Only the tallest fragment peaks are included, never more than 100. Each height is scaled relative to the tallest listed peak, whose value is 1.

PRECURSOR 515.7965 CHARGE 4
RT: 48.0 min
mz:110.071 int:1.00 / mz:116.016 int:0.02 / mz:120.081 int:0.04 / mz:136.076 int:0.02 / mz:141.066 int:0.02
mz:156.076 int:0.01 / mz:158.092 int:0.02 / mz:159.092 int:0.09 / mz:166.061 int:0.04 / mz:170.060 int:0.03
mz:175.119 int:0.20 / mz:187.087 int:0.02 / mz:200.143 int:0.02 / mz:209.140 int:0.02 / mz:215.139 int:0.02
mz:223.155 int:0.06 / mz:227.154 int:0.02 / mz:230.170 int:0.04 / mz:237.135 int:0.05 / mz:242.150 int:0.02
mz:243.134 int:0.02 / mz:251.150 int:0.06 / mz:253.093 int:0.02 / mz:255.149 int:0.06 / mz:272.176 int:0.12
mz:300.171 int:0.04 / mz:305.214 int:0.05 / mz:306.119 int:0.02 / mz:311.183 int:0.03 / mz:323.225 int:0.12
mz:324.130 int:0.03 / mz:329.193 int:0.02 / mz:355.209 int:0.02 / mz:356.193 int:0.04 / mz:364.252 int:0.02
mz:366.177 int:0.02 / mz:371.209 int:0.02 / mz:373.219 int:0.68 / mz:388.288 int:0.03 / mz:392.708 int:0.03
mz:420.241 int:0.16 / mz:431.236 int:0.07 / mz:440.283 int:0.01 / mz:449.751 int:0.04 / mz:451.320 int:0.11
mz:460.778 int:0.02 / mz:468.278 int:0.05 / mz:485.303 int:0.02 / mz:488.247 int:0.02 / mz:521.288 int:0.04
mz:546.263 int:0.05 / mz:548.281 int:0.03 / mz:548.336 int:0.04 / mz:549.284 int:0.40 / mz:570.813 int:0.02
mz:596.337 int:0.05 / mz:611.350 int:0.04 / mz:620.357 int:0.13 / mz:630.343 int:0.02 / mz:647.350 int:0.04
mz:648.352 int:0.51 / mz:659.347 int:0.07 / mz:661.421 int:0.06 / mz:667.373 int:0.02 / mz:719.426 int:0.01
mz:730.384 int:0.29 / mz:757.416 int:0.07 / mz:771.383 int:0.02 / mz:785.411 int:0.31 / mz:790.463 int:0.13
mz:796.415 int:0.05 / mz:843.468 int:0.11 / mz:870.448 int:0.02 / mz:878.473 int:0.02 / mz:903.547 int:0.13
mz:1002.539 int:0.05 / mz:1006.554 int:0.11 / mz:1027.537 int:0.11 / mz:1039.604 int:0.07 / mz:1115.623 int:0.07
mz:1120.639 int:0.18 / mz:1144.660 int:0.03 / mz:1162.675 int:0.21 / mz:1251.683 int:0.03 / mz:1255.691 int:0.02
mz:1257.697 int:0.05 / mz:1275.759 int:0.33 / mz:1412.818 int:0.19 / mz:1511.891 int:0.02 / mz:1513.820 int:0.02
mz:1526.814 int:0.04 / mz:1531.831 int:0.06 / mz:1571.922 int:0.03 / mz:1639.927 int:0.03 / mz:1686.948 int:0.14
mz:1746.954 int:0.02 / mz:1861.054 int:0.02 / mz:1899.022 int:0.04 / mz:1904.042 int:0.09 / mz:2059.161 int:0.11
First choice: [+304.2071]-N[+0.9840]EVHLEIK[+304.2071]DPTR [99%]
Mods: a TMTpro tag on the N-terminus, deamidation on N1 and a TMTpro tag on K8 | Intensity explained: 60%
Peak annotations:
mz,ion
110.071,immonium H
158.092,y(1)-NH3
175.119,y(1)
209.140,internal VH-CO
215.139,internal LE-CO
223.155,internal HL-CO
237.135,internal VH
243.134,internal LE
251.150,internal HL
305.214,cleaved tag
355.209,y(3)-H2O
356.193,y(3)-NH3
366.177,internal EVH
373.219,y(3)
420.241,b(1)
449.751,b(5)++
460.778,y(5)++
488.247,y(4)
521.288,a(2)
548.336,internal K[+304.2071]D
549.284,b(2)
570.813,b(7)++
620.357,a(3)
630.343,b(3)-H2O
648.352,b(3)
661.421,internal IK[+304.2071]D
757.416,a(4)
785.411,b(4)
790.463,internal EIK[+304.2071]D
1027.537,b(6)
1144.660,y(7)-H2O
1162.675,y(7)
1275.759,y(8)
1412.818,y(9)
1511.891,y(10)

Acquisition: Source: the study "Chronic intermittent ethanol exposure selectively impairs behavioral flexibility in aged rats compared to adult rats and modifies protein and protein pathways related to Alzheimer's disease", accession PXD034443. Species: Rattus norvegicus. Recorded for this sample: material: hippocampus; time: young adult (8 weeks old at start); tmt mix: ethanol gavage and water gavage rats; fraction: 20. Peptides were generated by digestion with trypsin. These spectra were measured on Q Exactive HF.